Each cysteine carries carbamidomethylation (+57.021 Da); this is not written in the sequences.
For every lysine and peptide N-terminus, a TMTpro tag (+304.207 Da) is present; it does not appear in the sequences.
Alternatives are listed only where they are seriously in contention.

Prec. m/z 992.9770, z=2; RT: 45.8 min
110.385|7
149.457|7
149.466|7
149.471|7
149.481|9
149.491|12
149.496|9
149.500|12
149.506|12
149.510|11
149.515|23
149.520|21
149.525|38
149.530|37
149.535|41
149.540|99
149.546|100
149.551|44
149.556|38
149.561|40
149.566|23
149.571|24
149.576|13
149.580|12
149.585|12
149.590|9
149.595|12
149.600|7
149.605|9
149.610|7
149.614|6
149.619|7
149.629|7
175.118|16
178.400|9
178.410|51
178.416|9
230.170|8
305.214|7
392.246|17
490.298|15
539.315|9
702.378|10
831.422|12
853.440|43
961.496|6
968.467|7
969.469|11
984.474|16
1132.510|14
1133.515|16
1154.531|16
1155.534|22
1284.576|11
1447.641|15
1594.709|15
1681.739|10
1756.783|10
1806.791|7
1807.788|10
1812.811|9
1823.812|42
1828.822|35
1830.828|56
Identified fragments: 853.440 (y7), 1155.534 (y10 M+1), 392.246 (b1), 1133.515 (b7 M+1), 175.118 (y1), 1154.531 (y10), 490.298 (y4), 1132.510 (b7), 831.422 (b4), 702.378 (b3), 539.315 (b2), 305.214 (tag ion), 968.467 (y8)
ID: SFYEGEDFSETLTR (90%)
Molecular formula: C82[13C]7H130N18[15N]2O31 | Calculated mass: 1983.9386 Da | Precursor error: +0.4 ppm | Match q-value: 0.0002 | Source protein: Endoplasmic reticulum chaperone BiP (HSPA5, P11021) | Protein positions: 311-324 | Observed mass: 1983.939 Da | Specificity: one end was not made by the enzyme | Residues the ladder does not order: G5-E6, F8-E10, T11-T13

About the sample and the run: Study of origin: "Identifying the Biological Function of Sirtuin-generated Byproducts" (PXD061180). The analysed material came from Homo sapiens. The sample: strain: HCT116; material: cell lysate; extract: soluble fraction after 48-58 °C heat gradient; multiplexed treatments: water control, O-acetyl-ADP-ribose, ADP-ribose, nicotinamide, NAD, AMP (1 mM each). Protease used: trypsin. Tandem mass spectra were obtained on Orbitrap Fusion Lumos by means of HCD fragmentation.